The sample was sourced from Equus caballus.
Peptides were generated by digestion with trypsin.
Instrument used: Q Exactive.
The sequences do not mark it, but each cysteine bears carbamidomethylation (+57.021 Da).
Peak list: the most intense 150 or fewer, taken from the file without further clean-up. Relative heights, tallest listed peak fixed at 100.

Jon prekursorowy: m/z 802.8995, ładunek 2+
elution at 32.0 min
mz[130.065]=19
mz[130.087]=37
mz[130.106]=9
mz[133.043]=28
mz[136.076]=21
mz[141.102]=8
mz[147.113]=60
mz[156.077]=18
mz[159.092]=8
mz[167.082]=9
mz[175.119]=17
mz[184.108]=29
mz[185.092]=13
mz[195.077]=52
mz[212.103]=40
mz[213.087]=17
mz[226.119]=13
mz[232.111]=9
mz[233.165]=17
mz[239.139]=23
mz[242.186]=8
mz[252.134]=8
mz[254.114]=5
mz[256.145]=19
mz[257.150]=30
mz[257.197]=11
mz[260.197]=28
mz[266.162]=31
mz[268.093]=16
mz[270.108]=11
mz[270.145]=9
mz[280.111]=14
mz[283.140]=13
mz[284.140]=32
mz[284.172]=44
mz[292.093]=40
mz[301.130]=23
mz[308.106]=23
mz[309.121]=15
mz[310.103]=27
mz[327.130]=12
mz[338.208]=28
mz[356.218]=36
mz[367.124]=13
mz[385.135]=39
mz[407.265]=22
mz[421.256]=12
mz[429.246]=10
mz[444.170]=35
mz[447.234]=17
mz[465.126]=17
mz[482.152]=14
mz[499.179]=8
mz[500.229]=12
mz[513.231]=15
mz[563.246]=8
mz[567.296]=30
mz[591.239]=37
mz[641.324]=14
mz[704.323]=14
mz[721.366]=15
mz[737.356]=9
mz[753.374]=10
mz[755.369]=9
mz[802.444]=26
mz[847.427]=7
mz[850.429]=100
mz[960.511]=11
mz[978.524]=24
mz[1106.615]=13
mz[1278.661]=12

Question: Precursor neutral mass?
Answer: 1603.784 Da, calculated as (m/z − 1.00728) × 2.

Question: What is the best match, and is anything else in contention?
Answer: NPDGDKKPWCFIK
ID confidence: 0.99

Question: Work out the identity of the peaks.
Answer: 147.113 (y1); 260.197 (y2); 407.265 (y3); 567.296 (y4); 753.374 (y5); 850.429 (y6); 978.524 (y7); 1106.615 (y8); 1278.661 (y10); 212.103 (b2); 327.130 (b3); 499.179 (b5); 755.369 (b7); 130.087 (y1-NH3); 242.186 (y2-H2O); 195.077 (b2-NH3); 309.121 (b3-H2O); 310.103 (b3-NH3); 367.124 (b4-NH3); 482.152 (b5-NH3); 737.356 (b7-H2O); 184.108 (a2); 270.108 (int(PDG)); 385.135 (int(PDGD)); 429.246 (int(GDKK)); 444.170 (int(PWC)); 513.231 (int(PDGDK)); 591.239 (int(PWCF)); 641.324 (int(PDGDKK)); 704.323 (int(PWCFI)); 133.043 (imm C(cam)); 159.092 (imm W)

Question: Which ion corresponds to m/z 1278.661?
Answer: The peak at m/z 1278.661 is the ion y10, which here means the last 10 residues (GDKKPWCFIK), charge 1+.